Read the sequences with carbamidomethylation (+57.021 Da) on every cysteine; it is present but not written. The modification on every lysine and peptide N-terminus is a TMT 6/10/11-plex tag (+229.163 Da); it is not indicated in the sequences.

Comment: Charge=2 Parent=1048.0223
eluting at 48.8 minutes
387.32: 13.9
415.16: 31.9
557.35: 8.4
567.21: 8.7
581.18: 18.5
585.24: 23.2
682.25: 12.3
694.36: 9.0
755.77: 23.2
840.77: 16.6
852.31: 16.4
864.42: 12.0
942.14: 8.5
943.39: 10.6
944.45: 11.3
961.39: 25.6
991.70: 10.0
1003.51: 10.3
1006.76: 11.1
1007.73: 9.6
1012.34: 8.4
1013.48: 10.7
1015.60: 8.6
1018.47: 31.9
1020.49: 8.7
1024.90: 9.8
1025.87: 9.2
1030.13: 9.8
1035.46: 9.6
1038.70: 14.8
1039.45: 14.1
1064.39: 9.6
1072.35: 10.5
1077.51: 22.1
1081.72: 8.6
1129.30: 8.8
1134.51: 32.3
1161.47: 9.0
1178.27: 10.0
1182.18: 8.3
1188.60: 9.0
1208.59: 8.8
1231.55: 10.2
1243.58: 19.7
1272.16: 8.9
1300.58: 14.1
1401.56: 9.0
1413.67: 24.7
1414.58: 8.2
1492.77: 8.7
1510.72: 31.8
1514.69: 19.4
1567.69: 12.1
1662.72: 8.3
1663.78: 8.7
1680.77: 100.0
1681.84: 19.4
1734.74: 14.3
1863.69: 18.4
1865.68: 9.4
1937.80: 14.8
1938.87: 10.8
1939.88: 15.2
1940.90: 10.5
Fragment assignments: 581.18 = y5+; 694.36 = y6+ +I; 864.42 = y8+ +P[Oxidation]G; 961.39 = y9+ +P; 1018.47 = y10+ +G; 1243.58 = y12+ +PQ; 1300.58 = y13+ +G; 1413.67 = y14+ +P[Oxidation]; 1510.72 = y15+ +P; 755.77 = y15++; 1567.69 = y16+ +G; 1680.77 = y17+ +P[Oxidation]; 840.77 = y17++; 415.16 = b2+ +GQ; 585.24 = b4+ +P[Oxidation]G; 682.25 = b5+ +P; 852.31 = b7+ +P[Oxidation]G; 1077.51 = b9+ +PQ; 1134.51 = b10+ +G; 1231.55 = b11+ +P; 1401.56 = b13+ +P[Oxidation]G; 1514.69 = b14+ +I; 1734.74 = b16+ +GY; 1863.69 = b17+ +E; 943.39 = y9-H2O+; 1662.72 = y17-H2O+; 567.21 = b4-H2O+; 387.32 = a2+; 1414.58 = y14+ isotope; 1663.78 = y17-H2O+ isotope; 1681.84 = y17+ isotope
Peptide candidates:
1. GQP[Oxidation]GPP[Oxidation]GPQGPP[Oxidation]GIGYEGR (75%)

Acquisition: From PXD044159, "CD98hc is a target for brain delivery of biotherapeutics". Organism of origin: Homo sapiens. The peptides result from digestion with trypsin. Peptides were fragmented with CID and the spectra were recorded on Orbitrap Fusion. Fragment masses are of low resolution, good to about 0.5 m/z.